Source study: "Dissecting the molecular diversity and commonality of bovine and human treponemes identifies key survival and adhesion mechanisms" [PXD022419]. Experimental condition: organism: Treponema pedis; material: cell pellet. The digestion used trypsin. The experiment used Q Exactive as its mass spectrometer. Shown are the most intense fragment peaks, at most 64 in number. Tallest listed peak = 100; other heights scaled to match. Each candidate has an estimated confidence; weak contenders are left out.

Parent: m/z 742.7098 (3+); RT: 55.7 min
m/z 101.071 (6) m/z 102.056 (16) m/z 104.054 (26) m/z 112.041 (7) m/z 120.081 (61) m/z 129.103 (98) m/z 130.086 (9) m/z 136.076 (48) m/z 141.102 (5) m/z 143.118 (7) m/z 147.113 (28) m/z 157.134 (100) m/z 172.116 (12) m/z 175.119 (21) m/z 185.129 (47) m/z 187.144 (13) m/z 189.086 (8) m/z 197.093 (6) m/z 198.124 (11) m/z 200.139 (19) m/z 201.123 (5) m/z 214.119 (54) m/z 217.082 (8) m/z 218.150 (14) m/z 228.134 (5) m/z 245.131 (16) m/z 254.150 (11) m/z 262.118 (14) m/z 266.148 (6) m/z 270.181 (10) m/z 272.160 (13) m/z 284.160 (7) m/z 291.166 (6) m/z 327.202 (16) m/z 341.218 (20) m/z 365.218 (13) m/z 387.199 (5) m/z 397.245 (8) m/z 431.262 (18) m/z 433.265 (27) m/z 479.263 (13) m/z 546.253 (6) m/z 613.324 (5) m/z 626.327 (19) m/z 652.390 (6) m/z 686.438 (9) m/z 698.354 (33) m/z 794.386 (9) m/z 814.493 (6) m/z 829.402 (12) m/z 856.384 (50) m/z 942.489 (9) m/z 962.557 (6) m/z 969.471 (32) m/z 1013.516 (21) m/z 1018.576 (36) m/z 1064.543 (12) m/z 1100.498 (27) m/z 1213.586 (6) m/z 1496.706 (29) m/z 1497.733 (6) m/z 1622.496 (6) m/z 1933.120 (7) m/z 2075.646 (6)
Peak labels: 147.11 [y1+ +K] | 218.15 [y2+ +A] | 365.22 [y3+ +F] | 479.26 [y4+ +N] | 626.33 [y5+ +F] | 856.38 [y7+ +DD] | 969.47 [y8+ +I] | 1100.50 [y9+ +M] | 1213.59 [y10+ +I] | 185.13 [b2+ +AL] | 272.16 [b3+ +S] | 1013.52 [b11+] | 129.10 [y1-H2O+] | 130.09 [y1-NH3+] | 200.14 [y2-H2O+] | 201.12 [y2-NH3+] | 254.15 [b3-H2O+] | 157.13 [a2+] | 189.09 [int SE-CO] | 217.08 [int SE] | 245.13 [int IM] | 262.12 [int FN] | 266.15 [int PSV-H2O] | 284.16 [int PSV] | 397.25 [int PSVI] | 102.06 [E immonium] | 104.05 [M immonium] | 120.08 [F immonium]
Suggested sequence: ALSEGGSKPSVIMIDDFNFAK (prob. 99%)
Molecular formula: C99H156N24O32S; Matched intensity: 58%; Backbone bonds with an ion: 11 of 20; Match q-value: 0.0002; Observed mass: 2225.108 Da; Residues the ladder does not order: A1-L2, E4-V11